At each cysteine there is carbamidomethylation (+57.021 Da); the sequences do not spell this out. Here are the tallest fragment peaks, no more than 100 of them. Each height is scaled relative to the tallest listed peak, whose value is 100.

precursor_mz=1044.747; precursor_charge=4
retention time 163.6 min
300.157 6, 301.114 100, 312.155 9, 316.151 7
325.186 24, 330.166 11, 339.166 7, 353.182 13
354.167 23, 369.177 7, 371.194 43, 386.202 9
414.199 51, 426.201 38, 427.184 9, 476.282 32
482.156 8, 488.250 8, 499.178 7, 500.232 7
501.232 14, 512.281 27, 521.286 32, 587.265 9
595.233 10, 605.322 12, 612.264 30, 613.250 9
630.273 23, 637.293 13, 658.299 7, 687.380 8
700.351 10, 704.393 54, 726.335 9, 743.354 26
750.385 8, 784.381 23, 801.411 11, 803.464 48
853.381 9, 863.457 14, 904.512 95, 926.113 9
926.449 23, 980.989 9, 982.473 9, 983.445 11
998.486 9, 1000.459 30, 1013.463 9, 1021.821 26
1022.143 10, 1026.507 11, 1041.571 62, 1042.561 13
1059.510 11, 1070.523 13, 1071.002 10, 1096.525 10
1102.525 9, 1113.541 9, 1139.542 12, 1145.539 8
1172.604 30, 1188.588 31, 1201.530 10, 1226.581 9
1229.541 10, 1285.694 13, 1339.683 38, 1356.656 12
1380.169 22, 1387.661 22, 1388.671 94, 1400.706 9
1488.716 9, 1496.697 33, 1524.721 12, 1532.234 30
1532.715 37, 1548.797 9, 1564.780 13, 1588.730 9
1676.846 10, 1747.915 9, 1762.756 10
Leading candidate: NADLSELQEIASEPDSTH[Oxidation]VYNVAEFDLMHTVVESLTR (likely); NADLSELQEIASEPDSTHVYNVAEFDLM[Oxidation]HTVVESLTR (long shot)
The doubt is over which residue is modified.
Species: Mus musculus; Precursor neutral mass: 4174.959 Da
Peaks accounted for, taking the likeliest candidate: 301.11 is b3+ | 904.51 is y8+ | 1388.67 is y24++ | 1041.57 is y9+ | 704.39 is y6+ | 414.20 is b4+ | 803.46 is y7+ | 371.19 is int ELQ | 1496.70 is y26++ | 521.29 is y9++ | 476.28 is y4+ | 1188.59 is y20++ | 1172.60 is y10+ | 612.26 is b6-H2O+ | 1532.23 is y27++ | 1000.46 is b9+ | 512.28 is y9-H2O++ | 1021.82 is y27+++ | 743.35 is b7+ | 630.27 is b6+ | 926.45 is y24+++ M+1 | 1380.17 is y24-NH3++ | 501.23 is b5+ | 353.18 is int ELQ-H2O | 1285.69 is y11+ | 605.32 is y5+ | 330.17 is int LSE | 983.45 is b9-NH3+ | 1059.51 is y28+++ | 1096.53 is b10-NH3+ | 1676.85 is y14+ | 312.16 is int LSE-H2O | 726.34 is b7-NH3+ | 926.11 is y24+++ | 1102.53 is y29+++ | 1113.54 is b10+ | 1400.71 is y12+ | 980.99 is y17++ | 613.25 is b6-NH3+ | 386.20 is a4+ | 500.23 is int ELQE | 316.15 is int DLS | 300.16 is int ADL

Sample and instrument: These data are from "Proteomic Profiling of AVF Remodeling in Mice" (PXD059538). Taxon: Mus musculus. Sample details: material: inferior vena cava tissue; time: postoperative day 7. Protease: trypsin. Acquisition was done on Q Exactive HF.